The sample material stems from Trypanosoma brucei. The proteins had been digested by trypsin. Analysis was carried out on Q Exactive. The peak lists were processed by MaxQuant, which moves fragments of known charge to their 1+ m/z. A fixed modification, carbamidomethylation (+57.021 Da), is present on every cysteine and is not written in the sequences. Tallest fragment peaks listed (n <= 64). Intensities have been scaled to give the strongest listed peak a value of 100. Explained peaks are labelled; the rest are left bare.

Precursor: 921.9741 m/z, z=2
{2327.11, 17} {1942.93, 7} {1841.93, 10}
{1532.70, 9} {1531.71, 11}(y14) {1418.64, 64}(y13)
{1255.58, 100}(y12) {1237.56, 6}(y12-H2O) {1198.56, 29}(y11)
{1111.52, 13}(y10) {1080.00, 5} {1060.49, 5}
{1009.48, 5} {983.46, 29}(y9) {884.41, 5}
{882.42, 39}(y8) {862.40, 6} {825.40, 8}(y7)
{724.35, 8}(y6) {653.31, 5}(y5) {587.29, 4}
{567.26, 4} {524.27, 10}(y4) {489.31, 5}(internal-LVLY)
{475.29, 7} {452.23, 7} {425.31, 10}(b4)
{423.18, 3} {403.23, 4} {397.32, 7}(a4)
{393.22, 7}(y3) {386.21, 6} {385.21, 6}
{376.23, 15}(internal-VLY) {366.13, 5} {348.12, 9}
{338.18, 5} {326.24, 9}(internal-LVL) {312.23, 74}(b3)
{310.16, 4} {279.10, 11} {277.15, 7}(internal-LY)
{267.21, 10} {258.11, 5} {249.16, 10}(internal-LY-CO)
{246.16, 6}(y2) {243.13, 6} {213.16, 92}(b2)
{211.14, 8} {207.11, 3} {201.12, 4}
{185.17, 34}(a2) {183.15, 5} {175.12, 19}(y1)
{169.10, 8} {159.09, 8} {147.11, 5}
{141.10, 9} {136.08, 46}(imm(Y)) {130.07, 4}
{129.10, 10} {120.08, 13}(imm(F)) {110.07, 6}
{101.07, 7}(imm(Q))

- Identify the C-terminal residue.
  That is arginine (R).

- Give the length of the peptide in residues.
  The peptide has 17 residues.

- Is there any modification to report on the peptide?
  No modification to report.

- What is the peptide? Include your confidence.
  1. VLVLYGSQTGTAEMFAR | 0.99

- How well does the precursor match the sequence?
  The error is -0.5 ppm relative to the theoretical m/z of 921.9746.

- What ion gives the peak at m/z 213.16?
  The m/z 213.16 peak is b2, meaning the first 2 residues (VL), charge 1+.

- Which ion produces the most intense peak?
  m/z 1255.58 is identified as y12, representing the last 12 residues (GSQTGTAEMFAR), charge 1+.